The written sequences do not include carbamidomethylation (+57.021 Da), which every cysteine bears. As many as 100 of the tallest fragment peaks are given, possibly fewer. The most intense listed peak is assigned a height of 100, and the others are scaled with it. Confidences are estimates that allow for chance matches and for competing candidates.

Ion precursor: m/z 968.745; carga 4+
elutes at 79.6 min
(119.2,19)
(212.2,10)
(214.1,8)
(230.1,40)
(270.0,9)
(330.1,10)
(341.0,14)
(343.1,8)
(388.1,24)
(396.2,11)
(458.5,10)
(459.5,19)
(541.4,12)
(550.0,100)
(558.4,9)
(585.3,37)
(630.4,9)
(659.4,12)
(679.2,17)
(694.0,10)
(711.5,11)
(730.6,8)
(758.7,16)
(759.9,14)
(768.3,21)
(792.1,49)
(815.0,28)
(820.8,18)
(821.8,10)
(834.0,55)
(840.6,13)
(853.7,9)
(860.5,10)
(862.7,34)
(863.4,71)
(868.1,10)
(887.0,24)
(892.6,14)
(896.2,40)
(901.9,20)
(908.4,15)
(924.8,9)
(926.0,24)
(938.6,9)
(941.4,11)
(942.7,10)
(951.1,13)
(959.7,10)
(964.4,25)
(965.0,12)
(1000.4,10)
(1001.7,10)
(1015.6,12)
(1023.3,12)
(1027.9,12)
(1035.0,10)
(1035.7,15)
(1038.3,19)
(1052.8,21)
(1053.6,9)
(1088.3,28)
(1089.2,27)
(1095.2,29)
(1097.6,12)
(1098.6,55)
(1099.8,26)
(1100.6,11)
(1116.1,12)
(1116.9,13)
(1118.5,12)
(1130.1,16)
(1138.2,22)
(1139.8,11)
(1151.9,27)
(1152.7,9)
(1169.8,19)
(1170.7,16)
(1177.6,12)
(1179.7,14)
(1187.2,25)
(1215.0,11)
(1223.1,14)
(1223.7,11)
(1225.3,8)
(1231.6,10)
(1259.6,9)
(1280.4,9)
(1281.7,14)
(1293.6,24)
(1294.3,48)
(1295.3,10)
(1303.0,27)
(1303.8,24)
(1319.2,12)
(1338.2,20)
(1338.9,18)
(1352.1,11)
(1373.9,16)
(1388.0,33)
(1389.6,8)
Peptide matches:
1. MPVQWVNRPNSDFRGFSGLIASGSVAPGDAVTVAPSGK: 0.99
Intensity explained: 29%
Bond coverage: 10 of 37
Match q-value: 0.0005
Protein match: Sulfate adenylyltransferase subunit 1 (cysN, A9W4X1)
Taxon: Methylorubrum extorquens
Order not fixed by the main ion series: M1-L19, I20-A21, S22-S24, G28-V31, P35-K38
Peak assignments:
m/z 230.1: y5^2
m/z 388.1: y4
m/z 550.0: y12^2
m/z 558.4: y6
m/z 585.3: y13^2
m/z 659.4: y7
m/z 792.1: b21^3
m/z 964.4: p-H2O^4
m/z 1001.7: y11
m/z 1095.2: b19^2
m/z 1098.6: y12
m/z 1099.8: y12+i
m/z 1169.8: y13
m/z 1170.7: y13+i
m/z 1187.2: b21^2
m/z 1303.0: b24^2
m/z 1352.1: b25^2
m/z 1388.0: b26^2

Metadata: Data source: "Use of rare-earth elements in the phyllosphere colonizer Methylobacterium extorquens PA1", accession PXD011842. Sample from Methylorubrum extorquens PA1. Sample conditions: strain: PA1; material: bacterial cells. Digestion protease: trypsin. These are HCD spectra acquired on Orbitrap Fusion. Fragment masses are of low resolution, good to about 0.5 m/z.